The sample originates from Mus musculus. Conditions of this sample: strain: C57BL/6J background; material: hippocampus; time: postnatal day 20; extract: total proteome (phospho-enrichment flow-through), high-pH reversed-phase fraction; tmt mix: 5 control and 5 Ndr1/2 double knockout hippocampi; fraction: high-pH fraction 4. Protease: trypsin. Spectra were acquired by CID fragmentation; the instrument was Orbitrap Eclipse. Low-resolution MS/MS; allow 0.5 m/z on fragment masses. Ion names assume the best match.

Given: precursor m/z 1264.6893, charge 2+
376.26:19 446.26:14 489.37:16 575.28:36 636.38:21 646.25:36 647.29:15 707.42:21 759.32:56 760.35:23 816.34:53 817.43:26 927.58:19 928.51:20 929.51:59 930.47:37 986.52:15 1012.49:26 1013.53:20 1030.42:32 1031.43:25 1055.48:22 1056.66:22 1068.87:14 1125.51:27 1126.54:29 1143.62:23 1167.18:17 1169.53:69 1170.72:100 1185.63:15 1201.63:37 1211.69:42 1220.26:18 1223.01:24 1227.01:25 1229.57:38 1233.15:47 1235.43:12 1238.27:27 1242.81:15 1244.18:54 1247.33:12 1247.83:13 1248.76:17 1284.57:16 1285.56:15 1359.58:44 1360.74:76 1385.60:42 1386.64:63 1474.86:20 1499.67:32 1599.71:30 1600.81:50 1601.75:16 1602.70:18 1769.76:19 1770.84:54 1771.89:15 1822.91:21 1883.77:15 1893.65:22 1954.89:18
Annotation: y1 (376.26) | y2 (489.37) | b3 (575.28) | y3 (636.38) | b4 (646.25) | b4 13C (647.29) | y4 (707.42) | b5 (759.32) | b5 13C (760.35) | b6 (816.34) | b6 13C (817.43) | y6 (927.58) | b7 (929.51) | b7 13C (930.47) | b8-18 (1012.49) | b8-18 13C (1013.53) | b8 (1030.42) | b8 13C (1031.43) | y8 (1055.48) | b9-18 (1125.51) | b9-17 (1126.54) | b9 (1143.62) | y9 (1169.53) | y10 (1284.57) | y10 13C (1285.56) | b11 (1359.58) | y11 (1385.60) | y13 (1599.71) | b14 (1601.75) | b14 13C (1602.70) | y15 (1769.76)
Assignment: [TMT6plex]-TEDALGLTITDNGAGYAFIK[TMT6plex] (0.80); else [TMT6plex]-SEEALGLTITDNGAGYAFIK[TMT6plex] (0.10)
The fragments do not clearly separate these candidates.
Observed mass: 2527.364 Da